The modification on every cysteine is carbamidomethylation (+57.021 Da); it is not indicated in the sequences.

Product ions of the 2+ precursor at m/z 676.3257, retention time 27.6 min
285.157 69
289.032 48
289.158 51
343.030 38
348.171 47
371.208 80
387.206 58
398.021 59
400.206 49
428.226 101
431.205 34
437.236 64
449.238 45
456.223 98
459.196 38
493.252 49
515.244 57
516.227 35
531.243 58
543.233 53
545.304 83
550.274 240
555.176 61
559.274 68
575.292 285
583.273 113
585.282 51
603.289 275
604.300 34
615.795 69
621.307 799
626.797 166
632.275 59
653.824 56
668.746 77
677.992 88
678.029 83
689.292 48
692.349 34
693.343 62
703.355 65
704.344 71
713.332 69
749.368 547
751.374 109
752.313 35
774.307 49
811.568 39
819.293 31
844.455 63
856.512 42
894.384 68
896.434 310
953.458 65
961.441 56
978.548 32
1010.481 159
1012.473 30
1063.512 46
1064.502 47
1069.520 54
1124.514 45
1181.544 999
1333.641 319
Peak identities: 289.158 (y3) | 493.252 (y5) | 550.274 (y6) | 621.307 (y7) | 692.349 (y8) | 749.368 (y9) | 896.434 (y10) | 953.458 (y11) | 1010.481 (y12) | 1124.514 (y14) | 1181.544 (y15) | 626.797 (y16²⁺) | 285.157 (b4) | 456.223 (b7) | 603.289 (b8) | 1063.512 (b14) | 585.282 (b8-H2O) | 713.332 (b10-H2O) | 428.226 (a7) | 575.292 (a8)
Ranking:
* VAGGGGGFGAAGGFGGR (confidence 0.99)
Formula: C58H86N20O18
Calculated mass: 1350.6429 Da
Precursor error: -4.5 ppm
Cleavages seen: 13 of 16
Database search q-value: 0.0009
Taxon: Homo sapiens
Observed mass: 1350.637 Da
Peptide ends: one end was not made by the enzyme
Order taken from the database: G13-F14, G15-R17

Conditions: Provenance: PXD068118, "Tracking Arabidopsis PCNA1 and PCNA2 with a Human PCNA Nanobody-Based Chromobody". Species sampled: Arabidopsis thaliana. Experimental condition: material: flower buds; treatment: pull-down with RFP-Trap; extract: formaldehyde cross-linked RFP-Trap immunoprecipitate. The proteins underwent trypsin digestion. These spectra were measured on timsTOF Pro 2.